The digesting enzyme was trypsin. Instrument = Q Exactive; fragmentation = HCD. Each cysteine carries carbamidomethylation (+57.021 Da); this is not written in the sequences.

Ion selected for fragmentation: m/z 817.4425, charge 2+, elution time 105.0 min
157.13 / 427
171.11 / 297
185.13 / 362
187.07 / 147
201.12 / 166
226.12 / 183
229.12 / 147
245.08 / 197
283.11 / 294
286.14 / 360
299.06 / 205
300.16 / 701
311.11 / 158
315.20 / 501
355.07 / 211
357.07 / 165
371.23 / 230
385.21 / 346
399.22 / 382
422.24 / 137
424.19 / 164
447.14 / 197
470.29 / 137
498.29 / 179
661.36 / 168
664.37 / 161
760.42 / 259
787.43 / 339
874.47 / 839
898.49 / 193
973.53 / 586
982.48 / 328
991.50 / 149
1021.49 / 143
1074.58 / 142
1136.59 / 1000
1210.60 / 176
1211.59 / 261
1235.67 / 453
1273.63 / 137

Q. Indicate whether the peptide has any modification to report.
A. The answer is no.

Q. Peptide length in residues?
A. It contains 15 residues.

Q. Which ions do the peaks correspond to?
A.
787.43: y7+
874.47: y8+
973.53: y9+
1136.59: y10+
1235.67: y11+
171.11: b2+
300.16: b3+
399.22: b4+
498.29: b5+
661.36: b6+
760.42: b7+
470.29: y4-H2O+
385.21: y7-H2O++
371.23: a4+
187.07: int(GE)
201.12: int(EV-CO)
229.12: int(EV)
286.14: int(GEV)

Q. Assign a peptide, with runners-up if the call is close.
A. {"IGEVVYVSGQNIEVK": "confident"}

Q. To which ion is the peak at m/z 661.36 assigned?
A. m/z 661.36 is due to b6+, that is, the first 6 residues (IGEVVY), charge 1+.

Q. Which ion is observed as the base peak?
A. mz=1136.59; ion=y10+; description=the last 10 residues (YVSGQNIEVK), charge 1+